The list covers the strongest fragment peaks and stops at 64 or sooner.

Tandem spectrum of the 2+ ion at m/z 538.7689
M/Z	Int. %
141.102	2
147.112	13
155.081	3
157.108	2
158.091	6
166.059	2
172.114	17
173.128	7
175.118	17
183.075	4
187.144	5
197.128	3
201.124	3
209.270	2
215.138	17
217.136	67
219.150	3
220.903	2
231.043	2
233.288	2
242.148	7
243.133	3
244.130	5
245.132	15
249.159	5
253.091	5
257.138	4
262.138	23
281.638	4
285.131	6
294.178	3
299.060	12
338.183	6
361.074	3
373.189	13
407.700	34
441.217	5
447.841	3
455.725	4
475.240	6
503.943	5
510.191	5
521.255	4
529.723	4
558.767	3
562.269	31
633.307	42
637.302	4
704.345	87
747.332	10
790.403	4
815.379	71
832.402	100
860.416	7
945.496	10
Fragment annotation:
157.108 → y1-H2O
158.091 → y1-NH3
175.118 → y1
217.136 → a2
242.148 → int(LQ)
245.132 → b2
281.638 → y4++
338.183 → y2
373.189 → b3
407.700 → y7-H2O++
475.240 → y3
562.269 → y4
633.307 → y5
704.345 → y6
815.379 → y7-NH3
832.402 → y7
Sequences that fit:
- MLQAASHYR - near certain
PTMs: none; Precursor mass error: -0.0 ppm; Intensity explained: 70%; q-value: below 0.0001; Measured neutral mass: 1075.523 Da; Cleavage: one end was not made by the enzyme; Order taken from the database: M1-L2

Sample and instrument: Organism(s): Homo sapiens. Experimental condition: strain: HCT116; material: cells; treatment: doxorubicin and biotin; dose: doxorubicin 1 µM; biotin 50 µM; time: 24 h; medium: McCoy's 5A with dialyzed FBS; extract: streptavidin enrichment of biotinylated proteins. Proteolysis: trypsin. Mass spectrometer: Q Exactive. Fragment peaks have been charge-reduced to 1+ wherever their charge could be determined.